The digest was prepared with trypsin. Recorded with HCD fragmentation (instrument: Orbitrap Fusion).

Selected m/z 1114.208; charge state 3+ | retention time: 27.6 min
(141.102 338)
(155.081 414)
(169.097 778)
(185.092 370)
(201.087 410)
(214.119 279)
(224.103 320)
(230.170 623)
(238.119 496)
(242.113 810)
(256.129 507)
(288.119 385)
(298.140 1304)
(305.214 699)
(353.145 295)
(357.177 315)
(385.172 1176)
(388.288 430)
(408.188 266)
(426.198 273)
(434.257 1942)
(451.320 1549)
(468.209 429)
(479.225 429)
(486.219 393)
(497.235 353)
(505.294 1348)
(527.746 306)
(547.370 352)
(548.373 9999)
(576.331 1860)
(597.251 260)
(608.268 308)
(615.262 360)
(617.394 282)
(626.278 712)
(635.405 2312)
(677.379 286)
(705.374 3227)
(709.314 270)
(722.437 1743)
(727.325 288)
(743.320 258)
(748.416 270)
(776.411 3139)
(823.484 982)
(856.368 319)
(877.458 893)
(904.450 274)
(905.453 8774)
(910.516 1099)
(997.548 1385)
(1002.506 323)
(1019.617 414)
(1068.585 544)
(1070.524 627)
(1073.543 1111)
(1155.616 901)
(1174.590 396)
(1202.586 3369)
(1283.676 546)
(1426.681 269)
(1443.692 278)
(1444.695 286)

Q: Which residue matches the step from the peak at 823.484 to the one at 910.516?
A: The gap equals 87.032 and corresponds to serine (S), which has a residue mass of 87.032.

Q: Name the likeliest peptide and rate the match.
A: [TMTpro]-EAAEAEPAEPGSPSAETEGASASSTSSPK[TMTpro]
Conf.: 0.99
Other candidates: n/a

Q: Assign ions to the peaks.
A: 141.102 PA-28 internal, 155.081 PG internal, 169.097 PA internal, 185.092 SP internal, 201.087 AE internal, 224.103 PGS-18 internal, 238.119 PSA-18 internal, 242.113 PGS internal, 256.129 PSA internal, 288.119 SAE internal, 298.140 AEP internal, 305.214 intact tag, 385.172 PSAE internal, 426.198 PGSPS internal, 434.257 b1, 451.320 y1, 486.219 PSAET internal, 497.235 PGSPSA internal, 505.294 b2, 548.373 y2, 576.331 b3, 615.262 PSAETE internal, 617.394 y3-18, 635.405 y3, 677.379 a4, 705.374 b4, 722.437 y4, 748.416 a5, 776.411 b5, 823.484 y5, 877.458 a6, 905.453 b6, 910.516 y6, 997.548 y7, 1002.506 b7, 1068.585 y8, 1073.543 b8, 1155.616 y9, 1174.590 a9, 1202.586 b9, 1283.676 y11, 1443.692 b12, 1444.695 b12 M+1